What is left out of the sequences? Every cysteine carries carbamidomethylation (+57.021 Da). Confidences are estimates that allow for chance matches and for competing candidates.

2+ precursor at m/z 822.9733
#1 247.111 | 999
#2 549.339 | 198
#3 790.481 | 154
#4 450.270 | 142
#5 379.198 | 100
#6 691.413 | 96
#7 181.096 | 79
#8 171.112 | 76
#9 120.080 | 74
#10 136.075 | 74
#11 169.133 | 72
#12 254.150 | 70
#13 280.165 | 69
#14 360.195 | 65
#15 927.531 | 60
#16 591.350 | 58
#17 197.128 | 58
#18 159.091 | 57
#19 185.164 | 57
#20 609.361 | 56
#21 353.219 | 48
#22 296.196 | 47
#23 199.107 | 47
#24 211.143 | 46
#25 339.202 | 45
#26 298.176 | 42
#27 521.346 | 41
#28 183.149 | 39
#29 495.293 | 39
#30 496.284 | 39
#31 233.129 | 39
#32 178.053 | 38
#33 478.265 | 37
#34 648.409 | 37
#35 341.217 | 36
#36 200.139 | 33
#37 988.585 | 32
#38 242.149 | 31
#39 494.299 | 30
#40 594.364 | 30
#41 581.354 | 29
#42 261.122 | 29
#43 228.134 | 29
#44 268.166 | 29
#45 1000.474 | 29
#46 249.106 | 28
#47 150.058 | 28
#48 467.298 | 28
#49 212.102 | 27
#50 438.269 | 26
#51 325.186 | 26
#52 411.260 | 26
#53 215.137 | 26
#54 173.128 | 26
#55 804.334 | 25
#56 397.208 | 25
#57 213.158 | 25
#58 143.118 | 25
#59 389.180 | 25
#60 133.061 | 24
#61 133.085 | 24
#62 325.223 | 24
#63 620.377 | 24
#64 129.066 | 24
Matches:
* VAAPVGPVVPTPTVLPM - 99%
Molecular formula: C77H129N17O20S
Calculated monoisotopic mass: 1643.9321 Da
Share of listed intensity explained: 73%
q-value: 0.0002
From protein: Splicing factor 3B subunit 2 (Sf3b2, Q3UJB0)
Residues: 206-222
Organism: Mus musculus
Neutral mass: 1643.932 Da
Order not shown by the fragments: V1-A2, P7-V8, P10-T11, P12-V14
Identified fragments: 143.118 = a(2); 150.058 = y(1); 169.133 = internal PV-CO; 171.112 = b(2); 181.096 = internal PT-H2O; 183.149 = internal LP-CO; 185.164 = internal VL-CO; 197.128 = internal PV; 199.107 = internal PT; 211.143 = internal LP; 213.158 = internal VL; 242.149 = b(3); 247.111 = y(2); 254.150 = internal PVG; 268.166 = internal APV; 280.165 = internal VPT-H2O; 296.196 = internal PVV; 298.176 = internal VPT; 325.186 = internal APVG; 339.202 = b(4); 353.219 = internal VGPV; 360.195 = y(3); 397.208 = internal PTPT; 411.260 = internal PTVL; 438.269 = b(5); 450.270 = internal PVGPV; 467.298 = a(6); 494.299 = internal PVVPT; 495.293 = b(6); 549.339 = internal PVGPVV; 591.350 = internal PVVPTP; 609.361 = internal PTPTVL; 691.413 = b(8); 790.481 = b(9); 988.585 = b(11)

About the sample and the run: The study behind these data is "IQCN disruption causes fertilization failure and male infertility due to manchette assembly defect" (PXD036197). Organism: Mus musculus. Recorded for this sample: strain: C57BL/6J; material: testis; time: 8 weeks of age; extract: calmodulin immunoprecipitation eluate. For digestion, trypsin was used. Source instrument: Q Exactive HF. Fragment m/z values are singly charged equivalents where a charge could be assigned, and as recorded otherwise.